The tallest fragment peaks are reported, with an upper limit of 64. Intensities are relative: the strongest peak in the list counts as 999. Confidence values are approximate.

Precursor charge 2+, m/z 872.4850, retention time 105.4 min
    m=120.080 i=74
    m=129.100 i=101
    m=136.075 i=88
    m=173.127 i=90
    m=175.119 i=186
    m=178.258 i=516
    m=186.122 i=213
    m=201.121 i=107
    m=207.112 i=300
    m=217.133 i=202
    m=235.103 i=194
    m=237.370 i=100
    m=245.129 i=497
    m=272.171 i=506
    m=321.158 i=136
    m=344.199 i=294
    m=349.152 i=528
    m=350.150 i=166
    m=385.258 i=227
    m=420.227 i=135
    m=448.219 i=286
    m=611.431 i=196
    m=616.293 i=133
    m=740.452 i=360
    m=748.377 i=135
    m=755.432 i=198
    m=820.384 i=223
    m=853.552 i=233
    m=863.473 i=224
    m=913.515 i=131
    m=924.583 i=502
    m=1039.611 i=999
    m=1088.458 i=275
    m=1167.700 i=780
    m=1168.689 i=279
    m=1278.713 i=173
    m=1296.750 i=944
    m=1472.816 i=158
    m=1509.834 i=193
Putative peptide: SFNVEKDAIELLIPR
Estimated confidence: very high
Formula: C79H130N20O24 | Error: -0.7 ppm | Explained intensity: 67% | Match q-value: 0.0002 | Stretches of unproven order: S1-F2
Interpreted peaks: y1 (175.119), y2 (272.171), y3 (385.258), y5 (611.431), y6 (740.452), y7 (853.552), y8 (924.583), y9 (1039.611), y10 (1167.700), y11 (1296.750), y13 (1509.834), y13²⁺ (755.432), b2 (235.103), b3 (349.152), b4 (448.219), b7 (820.384), b13 (1472.816), a2 (207.112), a3 (321.158), prec-H2O²⁺ (863.473), immonium F (120.080)

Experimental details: Sample conditions: organism: Saccharomyces cerevisiae. Proteolysis was carried out with trypsin. Fragmentation was carried out by HCD.